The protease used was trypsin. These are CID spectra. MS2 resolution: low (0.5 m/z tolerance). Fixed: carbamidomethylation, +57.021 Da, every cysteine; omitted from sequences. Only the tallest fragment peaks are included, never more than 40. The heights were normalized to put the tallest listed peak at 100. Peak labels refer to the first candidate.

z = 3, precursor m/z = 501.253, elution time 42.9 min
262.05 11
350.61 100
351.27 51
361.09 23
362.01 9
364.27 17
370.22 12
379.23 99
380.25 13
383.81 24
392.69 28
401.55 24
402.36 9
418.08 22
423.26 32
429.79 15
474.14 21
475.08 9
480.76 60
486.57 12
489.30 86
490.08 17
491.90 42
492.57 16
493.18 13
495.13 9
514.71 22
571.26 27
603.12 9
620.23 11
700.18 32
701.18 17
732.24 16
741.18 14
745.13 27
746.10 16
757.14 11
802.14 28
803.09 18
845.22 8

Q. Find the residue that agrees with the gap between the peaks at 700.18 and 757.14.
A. Gap of 56.96 observed, consistent with residue mass 57.02 for glycine (G).

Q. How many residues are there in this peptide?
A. Residue count: 12.

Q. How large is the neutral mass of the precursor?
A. 1500.737 Da. Working: subtract the proton mass 1.00728 from the m/z, then multiply by 3.

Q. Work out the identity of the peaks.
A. 361.09 -> y2 +WR; 474.14 -> y3 +I; 603.12 -> y4 +E; 700.18 -> y5 +P; 350.61 -> y5++; 757.14 -> y6 +G; 379.23 -> y6++; 429.79 -> y7++ +T; 745.13 -> b6; 802.14 -> b7 +G; 401.55 -> b7++; 514.71 -> b9++ +PE; 571.26 -> b10++ +I; 392.69 -> b7-H2O++; 495.13 -> precursor-H2O+++; 475.08 -> y3 M+1; 701.18 -> y5 M+1; 746.10 -> b6 M+1; 803.09 -> b7 M+1

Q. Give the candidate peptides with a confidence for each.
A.
1. IHYETTGPEIWR (99%)

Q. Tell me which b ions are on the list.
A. b6, b7, b9 and b10.

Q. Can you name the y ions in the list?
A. y2, y3, y4, y5, y6 and y7.

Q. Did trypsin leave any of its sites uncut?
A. Zero.

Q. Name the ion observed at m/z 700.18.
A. Assignment for m/z 700.18: y5, i.e. the last 5 residues (PEIWR), charge 1+.